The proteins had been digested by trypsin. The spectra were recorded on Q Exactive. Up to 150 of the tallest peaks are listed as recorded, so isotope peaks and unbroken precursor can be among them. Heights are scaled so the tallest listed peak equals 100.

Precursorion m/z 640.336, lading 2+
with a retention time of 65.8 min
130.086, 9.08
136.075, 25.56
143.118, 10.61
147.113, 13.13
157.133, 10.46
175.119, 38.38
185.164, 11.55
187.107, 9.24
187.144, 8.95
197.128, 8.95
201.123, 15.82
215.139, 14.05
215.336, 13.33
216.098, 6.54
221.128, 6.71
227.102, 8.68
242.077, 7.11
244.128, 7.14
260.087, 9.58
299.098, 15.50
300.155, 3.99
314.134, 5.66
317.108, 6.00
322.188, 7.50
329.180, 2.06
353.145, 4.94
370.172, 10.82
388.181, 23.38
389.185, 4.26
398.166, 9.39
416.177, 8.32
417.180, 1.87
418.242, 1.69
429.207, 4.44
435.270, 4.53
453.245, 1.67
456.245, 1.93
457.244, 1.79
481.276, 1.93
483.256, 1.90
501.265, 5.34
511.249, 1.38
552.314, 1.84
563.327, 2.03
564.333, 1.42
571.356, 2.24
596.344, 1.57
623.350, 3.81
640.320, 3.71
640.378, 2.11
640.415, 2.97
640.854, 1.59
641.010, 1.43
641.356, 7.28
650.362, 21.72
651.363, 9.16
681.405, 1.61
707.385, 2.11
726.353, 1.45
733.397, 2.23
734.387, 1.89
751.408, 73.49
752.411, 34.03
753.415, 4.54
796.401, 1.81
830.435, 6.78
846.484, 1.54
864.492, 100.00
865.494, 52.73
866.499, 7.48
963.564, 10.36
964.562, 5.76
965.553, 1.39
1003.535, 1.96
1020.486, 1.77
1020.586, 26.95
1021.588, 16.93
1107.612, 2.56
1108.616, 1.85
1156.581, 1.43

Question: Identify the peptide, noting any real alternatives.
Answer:
#1 GN[+0.9840]SGVITSQLFR [0.99]

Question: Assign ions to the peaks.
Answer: 175.12 is y1, 322.19 is y2, 435.27 is y3, 563.33 is y4, 650.36 is y5, 751.41 is y6, 864.49 is y7, 963.56 is y8, 1020.59 is y9, 1107.61 is y10, 260.09 is b3, 317.11 is b4, 416.18 is b5, 418.24 is y3-NH3, 733.40 is y6-H2O, 734.39 is y6-NH3, 846.48 is y7-H2O, 242.08 is b3-H2O, 299.10 is b4-H2O, 398.17 is b5-H2O, 511.25 is b6-H2O, 388.18 is a5, 187.14 is int. IT-CO, 197.13 is int. IT-H2O, 215.14 is int. IT, 216.10 is int. SQ, 244.13 is int. SGV, 329.18 is int. SQL, 389.19 is a5 isotope, 417.18 is b5 isotope, 564.33 is y4 isotope, 651.36 is y5 isotope, 752.41 is y6 isotope, 753.42 is y6 2nd isotope, 865.49 is y7 isotope, 866.50 is y7 2nd isotope, 964.56 is y8 isotope, 1021.59 is y9 isotope, 1108.62 is y10 isotope

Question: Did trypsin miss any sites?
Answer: Count: 0.

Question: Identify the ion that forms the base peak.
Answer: m/z 864.492 is labelled y7, which refers to the last 7 residues (ITSQLFR), charge 1+.

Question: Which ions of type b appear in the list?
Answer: b3, b4 and b5.

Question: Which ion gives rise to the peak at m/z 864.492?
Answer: The identity of the m/z 864.492 peak is y7: the last 7 residues (ITSQLFR), charge 1+.